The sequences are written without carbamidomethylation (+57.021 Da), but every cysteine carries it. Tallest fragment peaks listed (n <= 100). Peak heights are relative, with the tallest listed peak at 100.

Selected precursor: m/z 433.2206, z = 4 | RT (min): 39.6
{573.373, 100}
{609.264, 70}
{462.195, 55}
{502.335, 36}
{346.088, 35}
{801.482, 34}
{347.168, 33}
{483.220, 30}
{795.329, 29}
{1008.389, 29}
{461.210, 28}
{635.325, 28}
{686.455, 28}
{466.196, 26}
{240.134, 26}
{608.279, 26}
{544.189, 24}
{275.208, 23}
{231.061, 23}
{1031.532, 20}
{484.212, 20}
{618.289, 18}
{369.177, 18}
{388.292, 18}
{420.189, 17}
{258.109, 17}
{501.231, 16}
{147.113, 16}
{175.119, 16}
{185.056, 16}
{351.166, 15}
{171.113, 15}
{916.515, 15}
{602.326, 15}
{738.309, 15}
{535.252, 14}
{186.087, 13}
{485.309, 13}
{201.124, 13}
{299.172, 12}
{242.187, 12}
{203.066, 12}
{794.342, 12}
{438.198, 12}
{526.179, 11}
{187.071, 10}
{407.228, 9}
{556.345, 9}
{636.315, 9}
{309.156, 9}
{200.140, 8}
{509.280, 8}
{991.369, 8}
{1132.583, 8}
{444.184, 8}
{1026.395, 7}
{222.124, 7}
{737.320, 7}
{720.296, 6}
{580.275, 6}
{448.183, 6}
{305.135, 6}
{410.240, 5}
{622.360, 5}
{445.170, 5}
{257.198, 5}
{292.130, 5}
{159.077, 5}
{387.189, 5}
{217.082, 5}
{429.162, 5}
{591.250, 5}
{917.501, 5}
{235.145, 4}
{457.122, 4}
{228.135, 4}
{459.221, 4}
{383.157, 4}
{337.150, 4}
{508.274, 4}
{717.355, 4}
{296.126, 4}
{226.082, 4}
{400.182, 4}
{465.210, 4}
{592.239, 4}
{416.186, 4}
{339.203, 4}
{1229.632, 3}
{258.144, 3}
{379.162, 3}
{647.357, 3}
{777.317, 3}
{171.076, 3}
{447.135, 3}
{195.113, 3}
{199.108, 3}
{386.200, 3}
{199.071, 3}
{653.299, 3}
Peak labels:
573.37	y(5)
502.34	y(4)
346.09	int. DDD
801.48	y(7)
483.22	b(4)-18
686.46	y(6)
240.13	b(2)-18
544.19	int. PTDDD
275.21	y(2)
1031.53	y(9)
369.18	b(3)-18
388.29	y(3)
501.23	b(4)
147.11	y(1)
916.52	y(8)
485.31	y(4)-17
299.17	int. IAN
556.35	y(5)-17
1132.58	y(10)
1026.40	b(9)-18
580.28	b(5)-18
257.20	y(2)-18
387.19	b(3)
429.16	int. PTDD
1229.63	y(11)
258.14	b(2)
447.14	int. TDDD
Candidate peptides:
* EKENPTDDDIANLKK	99%
Modifications: none
Observed mass: 1728.853 Da

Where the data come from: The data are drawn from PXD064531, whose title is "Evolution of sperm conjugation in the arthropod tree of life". Experimental condition: organism: Cuerna striata; material: spermatostyles (pooled from several males); extract: SDS-PAGE gel slice, in-gel tryptic digest; fraction: gel slice 2. Proteins were subjected to digestion with trypsin. MS used: Orbitrap Fusion Lumos.